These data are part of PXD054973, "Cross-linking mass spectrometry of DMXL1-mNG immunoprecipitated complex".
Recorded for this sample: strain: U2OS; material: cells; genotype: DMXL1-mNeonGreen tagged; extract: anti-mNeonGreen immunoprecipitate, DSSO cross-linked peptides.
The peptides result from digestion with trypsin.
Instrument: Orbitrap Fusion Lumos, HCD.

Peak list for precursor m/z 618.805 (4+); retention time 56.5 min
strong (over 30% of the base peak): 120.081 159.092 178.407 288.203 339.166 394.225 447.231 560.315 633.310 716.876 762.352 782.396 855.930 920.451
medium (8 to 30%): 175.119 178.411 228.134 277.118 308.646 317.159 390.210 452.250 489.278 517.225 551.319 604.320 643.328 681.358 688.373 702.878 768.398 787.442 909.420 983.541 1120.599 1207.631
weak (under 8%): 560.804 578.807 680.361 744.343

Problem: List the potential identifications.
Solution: NFRPAGGAVLHSPGAMFEWGSQR
Estimated confidence: 0.99

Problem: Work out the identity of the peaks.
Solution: y1+ = 175.12; y3+ = 390.21; y4+ = 447.23; y5+ = 633.31; y5++ = 317.16; y6+ = 762.35; y7+ = 909.42; b6+ = 643.33; b10+ = 983.54; b11+ = 1120.60; b11++ = 560.80; b12+ = 1207.63; b12++ = 604.32; b14++ = 681.36; b15++ = 716.88; b16++ = 782.40; b17++ = 855.93; b18++ = 920.45; y5-NH3++ = 308.65; y6-H2O+ = 744.34; internal-GAV = 228.13; internal-FE = 277.12; immonium F = 120.08; immonium W = 159.09

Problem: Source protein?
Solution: Protein rogdi homolog (ROGDI, Q9GZN7), residues 216 to 238.

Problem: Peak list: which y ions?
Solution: y1, y3, y4, y5, y6 and y7.

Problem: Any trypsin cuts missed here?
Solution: No site was missed.